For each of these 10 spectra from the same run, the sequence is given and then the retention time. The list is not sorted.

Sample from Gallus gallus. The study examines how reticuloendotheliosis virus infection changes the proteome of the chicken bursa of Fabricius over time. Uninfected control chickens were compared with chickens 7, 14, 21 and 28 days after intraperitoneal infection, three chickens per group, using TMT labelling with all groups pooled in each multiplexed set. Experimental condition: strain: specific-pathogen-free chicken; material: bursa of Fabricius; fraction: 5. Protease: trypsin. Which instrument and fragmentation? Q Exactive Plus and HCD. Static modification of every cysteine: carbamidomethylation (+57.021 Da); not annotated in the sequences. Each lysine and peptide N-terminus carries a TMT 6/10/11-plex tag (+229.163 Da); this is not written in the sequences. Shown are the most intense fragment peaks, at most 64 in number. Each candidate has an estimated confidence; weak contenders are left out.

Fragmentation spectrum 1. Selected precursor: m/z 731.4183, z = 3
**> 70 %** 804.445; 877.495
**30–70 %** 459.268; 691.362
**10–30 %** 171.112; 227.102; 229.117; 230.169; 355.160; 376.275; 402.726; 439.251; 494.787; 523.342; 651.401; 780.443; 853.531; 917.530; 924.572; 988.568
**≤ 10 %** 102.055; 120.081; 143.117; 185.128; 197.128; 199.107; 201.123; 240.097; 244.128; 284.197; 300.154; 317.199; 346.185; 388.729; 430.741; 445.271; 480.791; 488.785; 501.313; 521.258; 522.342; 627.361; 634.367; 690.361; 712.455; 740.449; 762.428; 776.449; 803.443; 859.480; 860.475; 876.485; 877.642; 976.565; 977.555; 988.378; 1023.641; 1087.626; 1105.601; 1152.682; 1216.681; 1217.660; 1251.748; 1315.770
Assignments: [(877.495, "y5"), (804.445, "b6"), (691.362, "b5"), (988.568, "b8"), (523.342, "y2"), (376.275, "y1"), (651.401, "y3"), (917.530, "b7"), (439.251, "y5++"), (230.169, "tag ion"), (227.102, "internal PE"), (924.572, "b8-CH4SO"), (780.443, "y4"), (229.117, "internal VE"), (171.112, "internal LG"), (355.160, "internal PEQ"), (853.531, "b7-CH4SO"), (976.565, "y6"), (740.449, "b6-CH4SO"), (199.107, "internal PE-CO"), (1152.682, "b10-CH4SO"), (1216.681, "b10"), (143.117, "internal LG-CO"), (1105.601, "y7"), (1087.626, "b9"), (300.154, "internal AVE"), (627.361, "b5-CH4SO"), (1023.641, "b9-CH4SO"), (776.449, "a6"), (201.123, "internal SL"), (185.128, "internal LA"), (488.785, "y6++"), (120.081, "immonium F"), (430.741, "y5-NH3++"), (197.128, "internal VP"), (762.428, "y4-H2O"), (860.475, "y5-NH3"), (102.055, "immonium E"), (521.258, "b3"), (284.197, "internal LGL"), (859.480, "y5-H2O"), (1251.748, "b11-CH4SO")]
Best hit: M[+15.9949]GSLGLLAVEVPEQFK
Estimated confidence: firm
Competing matches: none found
RT: 33.2 min

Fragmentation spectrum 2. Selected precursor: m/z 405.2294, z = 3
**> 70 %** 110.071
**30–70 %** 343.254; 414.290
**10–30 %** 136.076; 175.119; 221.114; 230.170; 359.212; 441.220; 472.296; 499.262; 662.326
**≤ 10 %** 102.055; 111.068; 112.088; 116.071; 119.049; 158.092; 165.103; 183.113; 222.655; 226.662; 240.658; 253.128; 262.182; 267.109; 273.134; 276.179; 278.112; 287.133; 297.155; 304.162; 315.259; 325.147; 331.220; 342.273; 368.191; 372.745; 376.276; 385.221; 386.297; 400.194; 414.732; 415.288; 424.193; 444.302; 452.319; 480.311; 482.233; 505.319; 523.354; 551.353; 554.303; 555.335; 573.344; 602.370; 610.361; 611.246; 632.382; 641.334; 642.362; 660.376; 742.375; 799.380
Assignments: [(110.071, "immonium H"), (175.119, "y1"), (230.170, "tag ion"), (441.220, "y3"), (359.212, "b1"), (221.114, "y3++"), (472.296, "b2"), (660.376, "b4"), (304.162, "y2"), (102.055, "immonium E"), (555.335, "b3-H2O"), (641.334, "y5"), (642.362, "b4-H2O"), (158.092, "y1-NH3"), (424.193, "y3-NH3"), (444.302, "a2"), (331.220, "a1"), (554.303, "y4"), (573.344, "b3"), (632.382, "a4"), (287.133, "y2-NH3"), (112.088, "immonium R-NH3"), (267.109, "internal HE")]
Best hit: EITSLHER
Estimated confidence: firm
Competing matches: none found
RT: 11.6 min

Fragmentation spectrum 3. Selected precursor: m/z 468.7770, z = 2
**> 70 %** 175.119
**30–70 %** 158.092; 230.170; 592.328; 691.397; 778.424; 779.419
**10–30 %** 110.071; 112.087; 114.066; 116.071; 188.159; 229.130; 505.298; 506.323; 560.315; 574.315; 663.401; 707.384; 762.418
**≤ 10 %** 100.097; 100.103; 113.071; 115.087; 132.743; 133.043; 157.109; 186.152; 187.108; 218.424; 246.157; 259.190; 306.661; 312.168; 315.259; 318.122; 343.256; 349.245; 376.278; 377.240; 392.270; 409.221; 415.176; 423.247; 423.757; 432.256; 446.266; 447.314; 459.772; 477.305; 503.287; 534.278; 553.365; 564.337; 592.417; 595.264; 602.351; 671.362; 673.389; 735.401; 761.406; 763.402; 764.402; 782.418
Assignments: [(175.119, "y1"), (592.328, "b4"), (230.170, "tag ion"), (691.397, "b5"), (158.092, "y1-NH3"), (505.298, "b3"), (112.087, "immonium R-NH3"), (560.315, "y6"), (229.130, "y2-NH3"), (663.401, "a5"), (574.315, "b4-H2O"), (377.240, "b1"), (503.287, "y5"), (673.389, "b5-H2O"), (349.245, "a1"), (459.772, "parent-H2O++"), (564.337, "a4"), (187.108, "internal SV"), (477.305, "a3"), (157.109, "y1-H2O"), (246.157, "y2"), (432.256, "y4")]
Best hit: FGASVAR
Estimated confidence: firm
Competing matches: none found
RT: 14.4 min

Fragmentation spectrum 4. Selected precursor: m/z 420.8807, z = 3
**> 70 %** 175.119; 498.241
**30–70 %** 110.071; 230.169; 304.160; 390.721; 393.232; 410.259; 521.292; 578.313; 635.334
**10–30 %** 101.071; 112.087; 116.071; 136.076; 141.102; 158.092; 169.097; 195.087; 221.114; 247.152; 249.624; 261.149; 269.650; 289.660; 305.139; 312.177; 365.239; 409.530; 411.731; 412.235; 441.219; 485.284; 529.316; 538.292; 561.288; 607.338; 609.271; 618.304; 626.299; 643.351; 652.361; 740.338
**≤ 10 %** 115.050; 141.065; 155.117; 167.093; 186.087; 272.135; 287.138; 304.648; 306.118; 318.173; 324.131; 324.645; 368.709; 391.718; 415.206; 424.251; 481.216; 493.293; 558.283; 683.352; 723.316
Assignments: [(175.119, "y1"), (498.241, "y4"), (110.071, "immonium H"), (393.232, "b1"), (304.160, "y2"), (635.334, "b4"), (521.292, "b2"), (578.313, "b3"), (230.169, "tag ion"), (101.071, "immonium Q"), (609.271, "y5-NH3"), (221.114, "y3++"), (441.219, "y3"), (305.139, "y5-NH3++"), (249.624, "y4++"), (158.092, "y1-NH3"), (365.239, "a1"), (195.087, "internal GH"), (740.338, "y7"), (136.076, "immonium Y"), (112.087, "immonium R-NH3"), (607.338, "a4"), (561.288, "b3-NH3"), (626.299, "y5"), (618.304, "b4-NH3"), (415.206, "parent-NH3+++"), (723.316, "y7-NH3"), (304.648, "y5-H2O++"), (186.087, "internal QG"), (481.216, "y4-NH3"), (115.050, "internal GG"), (306.118, "internal GHE-H2O"), (324.131, "internal GHE"), (167.093, "internal GH-CO"), (493.293, "a2"), (287.138, "y2-NH3")]
Best hit: YQGGQGHER
Estimated confidence: firm
Competing matches: none found
RT: 5.5 min

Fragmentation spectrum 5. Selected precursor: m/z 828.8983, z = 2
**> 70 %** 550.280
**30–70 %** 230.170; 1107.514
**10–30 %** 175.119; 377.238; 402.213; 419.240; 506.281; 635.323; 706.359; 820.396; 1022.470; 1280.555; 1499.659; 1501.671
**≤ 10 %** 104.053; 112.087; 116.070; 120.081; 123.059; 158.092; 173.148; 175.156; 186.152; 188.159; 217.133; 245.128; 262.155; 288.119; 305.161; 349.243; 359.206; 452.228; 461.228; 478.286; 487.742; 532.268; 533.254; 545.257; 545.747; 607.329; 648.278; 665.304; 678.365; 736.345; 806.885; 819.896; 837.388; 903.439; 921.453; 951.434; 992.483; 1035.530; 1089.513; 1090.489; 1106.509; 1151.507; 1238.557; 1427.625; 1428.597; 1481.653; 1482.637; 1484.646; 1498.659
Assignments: [(550.280, "y4"), (1107.514, "b8"), (230.170, "tag ion"), (175.119, "y1"), (402.213, "y3-NH3"), (635.323, "b3"), (820.396, "b5"), (506.281, "b2"), (419.240, "y3"), (377.238, "b1"), (1022.470, "y9"), (706.359, "b4"), (1280.555, "y11"), (1151.507, "y10"), (349.243, "a1"), (1238.557, "b9"), (217.133, "internal PF-CO"), (533.254, "y4-NH3"), (819.896, "parent-H2O++"), (921.453, "b6"), (478.286, "a2"), (305.161, "y2-NH3"), (992.483, "b7"), (607.329, "a3"), (245.128, "internal PF"), (951.434, "y8"), (104.053, "immonium M"), (1090.489, "b8-NH3"), (120.081, "immonium F"), (1089.513, "b8-H2O"), (158.092, "y1-NH3"), (112.087, "immonium R-NH3"), (736.345, "y6"), (837.388, "y7"), (665.304, "y5"), (678.365, "a4"), (532.268, "y4-H2O"), (288.119, "internal TAD"), (903.439, "b6-H2O"), (648.278, "y5-NH3")]
Best hit: FEEANTADMPFR
Estimated confidence: firm
Competing matches: none found
RT: 24.5 min

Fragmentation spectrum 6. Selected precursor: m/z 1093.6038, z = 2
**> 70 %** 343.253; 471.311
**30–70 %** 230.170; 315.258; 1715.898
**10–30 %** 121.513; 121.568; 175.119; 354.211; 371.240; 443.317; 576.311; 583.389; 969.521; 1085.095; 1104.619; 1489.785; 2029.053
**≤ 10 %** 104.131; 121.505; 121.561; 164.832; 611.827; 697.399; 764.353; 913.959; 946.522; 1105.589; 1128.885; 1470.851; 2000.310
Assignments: [(471.311, "b2"), (343.253, "b1"), (230.170, "tag ion"), (1715.898, "y16"), (315.258, "a1"), (371.240, "y3"), (1085.095, "parent-NH3++"), (443.317, "a2"), (175.119, "y1"), (969.521, "b7"), (1104.619, "y10"), (354.211, "y3-NH3"), (583.389, "y5"), (1489.785, "y14"), (946.522, "y8"), (697.399, "b4"), (913.959, "y17-NH3++")]
Best hit: LQPESGQISAFSEVLPVR
Estimated confidence: firm
Competing matches: none found
RT: 31.2 min

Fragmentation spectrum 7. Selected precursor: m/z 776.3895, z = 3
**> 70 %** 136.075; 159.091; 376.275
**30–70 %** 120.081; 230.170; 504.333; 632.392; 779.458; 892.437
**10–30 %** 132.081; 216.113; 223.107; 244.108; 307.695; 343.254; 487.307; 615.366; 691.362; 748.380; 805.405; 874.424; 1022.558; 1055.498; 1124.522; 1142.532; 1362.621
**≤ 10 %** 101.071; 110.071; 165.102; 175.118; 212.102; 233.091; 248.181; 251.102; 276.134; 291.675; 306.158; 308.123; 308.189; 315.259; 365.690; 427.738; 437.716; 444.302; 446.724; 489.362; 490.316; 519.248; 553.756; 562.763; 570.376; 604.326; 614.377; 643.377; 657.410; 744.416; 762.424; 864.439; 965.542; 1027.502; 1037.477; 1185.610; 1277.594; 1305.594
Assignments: [(136.075, "immonium Y"), (159.091, "immonium W"), (376.275, "y1"), (504.333, "y2"), (779.458, "y4"), (230.170, "tag ion"), (632.392, "y3"), (892.437, "b7"), (120.081, "immonium F"), (615.366, "y3-NH3"), (805.405, "b6"), (1362.621, "b11"), (1022.558, "y6"), (1124.522, "b9-H2O"), (1142.532, "b9"), (343.254, "b1"), (1055.498, "b8"), (487.307, "y2-NH3"), (874.424, "b7-H2O"), (244.108, "internal GW"), (223.107, "internal SY-CO"), (748.380, "b5"), (216.113, "internal GW-CO"), (691.362, "b4"), (604.326, "b3"), (276.134, "internal FQ"), (864.439, "a7"), (965.542, "y5"), (614.377, "y3-H2O"), (315.259, "a1"), (1305.594, "b10"), (1027.502, "a8"), (444.302, "b2"), (251.102, "internal SY"), (308.189, "y3-NH3++"), (1277.594, "a10"), (308.123, "internal GSY"), (233.091, "internal SY-H2O"), (101.071, "immonium Q")]
Best hit: ITCSGGSYSYGWFQQK
Estimated confidence: firm
Competing matches: none found
RT: 27.4 min

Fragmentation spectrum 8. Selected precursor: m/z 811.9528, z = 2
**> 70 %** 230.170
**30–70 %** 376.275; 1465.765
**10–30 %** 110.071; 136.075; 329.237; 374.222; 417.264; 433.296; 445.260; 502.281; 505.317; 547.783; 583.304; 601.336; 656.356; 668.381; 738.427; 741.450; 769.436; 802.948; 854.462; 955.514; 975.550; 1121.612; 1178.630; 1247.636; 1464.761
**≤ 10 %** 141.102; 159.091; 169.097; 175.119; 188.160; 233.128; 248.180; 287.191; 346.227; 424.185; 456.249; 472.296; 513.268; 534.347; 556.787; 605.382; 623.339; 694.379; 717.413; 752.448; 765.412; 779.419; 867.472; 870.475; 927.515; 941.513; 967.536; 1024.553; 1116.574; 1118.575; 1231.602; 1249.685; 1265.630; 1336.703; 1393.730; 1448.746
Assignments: [(230.170, "tag ion"), (376.275, "y1"), (769.436, "b7"), (854.462, "y4"), (668.381, "y3"), (502.281, "b4"), (955.514, "b8"), (445.260, "b3"), (374.222, "b2"), (505.317, "y2"), (136.075, "immonium Y"), (656.356, "b6"), (1121.612, "y7"), (1178.630, "y8"), (417.264, "a3"), (802.948, "parent-H2O++"), (1247.636, "b10"), (1118.575, "b9"), (287.191, "b1"), (159.091, "immonium W"), (346.227, "a2"), (1249.685, "y9"), (1024.553, "y6"), (1336.703, "y10"), (967.536, "y5")]
Best hit: GSAGPGLWYEK
Estimated confidence: firm
Competing matches: none found
RT: 24.1 min

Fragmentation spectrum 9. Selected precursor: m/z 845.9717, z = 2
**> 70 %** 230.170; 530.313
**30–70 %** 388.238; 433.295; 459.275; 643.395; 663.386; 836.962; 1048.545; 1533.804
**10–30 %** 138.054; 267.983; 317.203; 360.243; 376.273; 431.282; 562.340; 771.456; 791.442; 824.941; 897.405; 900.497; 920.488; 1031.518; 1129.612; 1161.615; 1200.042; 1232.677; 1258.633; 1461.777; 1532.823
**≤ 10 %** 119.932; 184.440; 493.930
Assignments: [(530.313, "b4"), (230.170, "tag ion"), (459.275, "b3"), (433.295, "y2"), (643.395, "b5"), (836.962, "parent-H2O++"), (1048.545, "y7"), (388.238, "b2"), (663.386, "y4"), (771.456, "b6"), (1232.677, "y9"), (562.340, "y3"), (791.442, "y5"), (1161.615, "y8"), (920.488, "y6"), (900.497, "b7"), (1129.612, "b9"), (1258.633, "b10"), (1031.518, "y7-NH3"), (431.282, "a3"), (317.203, "b1"), (376.273, "y1"), (360.243, "a2")]
Best hit: SAAAIQEQTEGK
Estimated confidence: firm
Competing matches: none found
RT: 14.6 min

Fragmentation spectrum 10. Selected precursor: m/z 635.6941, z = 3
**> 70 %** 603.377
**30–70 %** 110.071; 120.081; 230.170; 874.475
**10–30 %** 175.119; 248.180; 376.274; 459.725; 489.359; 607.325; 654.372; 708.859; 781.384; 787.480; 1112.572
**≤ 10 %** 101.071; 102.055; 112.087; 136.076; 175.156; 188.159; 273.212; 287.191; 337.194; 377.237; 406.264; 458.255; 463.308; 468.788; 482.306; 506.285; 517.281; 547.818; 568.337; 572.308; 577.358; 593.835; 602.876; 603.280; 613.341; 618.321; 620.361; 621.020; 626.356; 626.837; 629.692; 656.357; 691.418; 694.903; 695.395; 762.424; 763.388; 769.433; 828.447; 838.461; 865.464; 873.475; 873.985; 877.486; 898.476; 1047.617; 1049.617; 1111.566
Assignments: [(230.170, "tag ion"), (376.274, "y1"), (708.859, "b11++"), (489.359, "y2"), (517.281, "b3"), (691.418, "y4"), (656.357, "b4-NH3"), (506.285, "b7-NH3++"), (694.903, "y10++"), (877.486, "y6"), (629.692, "parent-H2O+++"), (458.255, "b6++"), (898.476, "b6-NH3"), (102.055, "immonium E"), (769.433, "b5-NH3"), (337.194, "b4++"), (112.087, "immonium R-NH3")]
Best hit: TADRIELGESDLK
Estimated confidence: firm
Competing matches: none found
RT: 19.7 min